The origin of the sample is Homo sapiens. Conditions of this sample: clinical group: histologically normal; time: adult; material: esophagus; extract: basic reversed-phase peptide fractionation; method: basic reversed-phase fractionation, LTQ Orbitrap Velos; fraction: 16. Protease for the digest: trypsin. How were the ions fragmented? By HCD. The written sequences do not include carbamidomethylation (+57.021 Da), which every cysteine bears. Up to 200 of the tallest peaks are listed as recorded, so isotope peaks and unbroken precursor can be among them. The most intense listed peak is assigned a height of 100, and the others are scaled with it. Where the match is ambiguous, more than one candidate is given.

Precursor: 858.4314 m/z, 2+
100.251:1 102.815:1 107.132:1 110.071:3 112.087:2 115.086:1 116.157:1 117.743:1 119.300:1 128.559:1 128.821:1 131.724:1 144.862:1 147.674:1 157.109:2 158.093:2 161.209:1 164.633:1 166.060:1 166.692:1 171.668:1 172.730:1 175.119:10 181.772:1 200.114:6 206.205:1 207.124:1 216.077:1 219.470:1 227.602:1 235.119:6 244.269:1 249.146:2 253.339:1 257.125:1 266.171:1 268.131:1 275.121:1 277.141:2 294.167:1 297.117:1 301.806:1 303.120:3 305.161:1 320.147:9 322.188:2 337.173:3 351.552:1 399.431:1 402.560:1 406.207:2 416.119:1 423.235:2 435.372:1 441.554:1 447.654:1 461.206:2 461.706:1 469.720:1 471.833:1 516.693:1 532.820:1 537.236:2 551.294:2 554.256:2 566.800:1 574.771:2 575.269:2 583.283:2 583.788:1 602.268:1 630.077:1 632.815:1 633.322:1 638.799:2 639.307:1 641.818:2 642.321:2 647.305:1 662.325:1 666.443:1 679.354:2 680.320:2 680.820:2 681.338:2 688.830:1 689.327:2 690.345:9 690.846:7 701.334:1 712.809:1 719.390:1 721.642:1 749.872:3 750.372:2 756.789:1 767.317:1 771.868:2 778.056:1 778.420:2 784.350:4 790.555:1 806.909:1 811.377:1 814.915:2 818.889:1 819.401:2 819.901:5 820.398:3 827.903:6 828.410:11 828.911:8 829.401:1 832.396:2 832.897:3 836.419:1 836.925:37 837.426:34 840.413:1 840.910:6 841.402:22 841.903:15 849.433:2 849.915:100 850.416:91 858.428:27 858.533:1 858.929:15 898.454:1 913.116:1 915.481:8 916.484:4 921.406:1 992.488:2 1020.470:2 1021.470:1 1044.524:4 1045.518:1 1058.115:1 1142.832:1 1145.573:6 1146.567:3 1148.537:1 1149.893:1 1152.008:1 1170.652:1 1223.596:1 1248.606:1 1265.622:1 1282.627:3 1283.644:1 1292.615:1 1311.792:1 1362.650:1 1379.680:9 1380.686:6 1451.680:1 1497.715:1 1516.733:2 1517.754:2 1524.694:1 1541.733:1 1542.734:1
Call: [Carbamyl]-RHPHTEHVQQTFR
Probability correct: 0.99
Elemental formula: C73H110N28O21
Calculated mass: 1714.8400 Da
Precursor mass error: +4.8 ppm
Backbone bonds with an ion: 12 of 12
From protein: Heat shock protein beta-7 (HSPB7, Q9UBY9)
Residues: 153-165
Neutral mass: 1714.848 Da
Fragment annotation: y1 +R = 175.119; y2 +F = 322.188; y3 +T = 423.235; y4 +Q = 551.294; y5 +Q = 679.354; y6 +V = 778.420; y7 +H = 915.481; y8 +E = 1044.524; y9 +T = 1145.573; y10 +H = 1282.627; y10^2 = 641.818; y11 +P = 1379.680; y11^2 = 690.345; y12 +H = 1516.733; b1 +[Carbamyl]-R = 200.114; b2 +H = 337.173; b7^2 = 469.720; b9^2 +VQ = 583.283; b12 +QTF = 1541.733; y1-18 = 157.109; y1-17 = 158.093; y2-17 = 305.161; y3-17 = 406.207; y5-17 = 662.325; y7-17 = 898.454; y10-18^2 = 632.815; y11-17 = 1362.650; y11-18^2 = 681.338; y12-18^2 = 749.872; b2-17 = 320.147; b4-17 = 554.256; b6-17 = 784.350; b7-17 = 921.406; b7-17^2 = 461.206; b8-17 = 1020.470; b9-17 = 1148.537; b9-17^2 = 574.771; b10-17^2 = 638.799; b11-18^2 = 688.830; b11-17^2 = 689.327; precursor-17^2 = 849.915; precursor^2 = 858.428; int. HP-28 = 207.124; int. HP = 235.119; int. QQ = 257.125; int. PHTEH = 602.268; int. PHTEHV = 701.334; Imm-H = 110.071; Imm-R-17 = 112.087; b7-17^2 M+1 = 461.706; b9-17^2 M+1 = 575.269; b9^2 M+1 = 583.788; y10-18^2 M+1 = 633.322; b10-17^2 M+1 = 639.307; y10^2 M+1 = 642.321; y11^2 M+1 = 690.846; y12-18^2 M+1 = 750.372; precursor-17^2 M+1 = 850.416; precursor^2 M+1 = 858.929; y7 M+1 = 916.484; b8-17 M+1 = 1021.470; y8 M+1 = 1045.518; y9 M+1 = 1146.567; y11 M+1 = 1380.686; b12 M+1 = 1542.734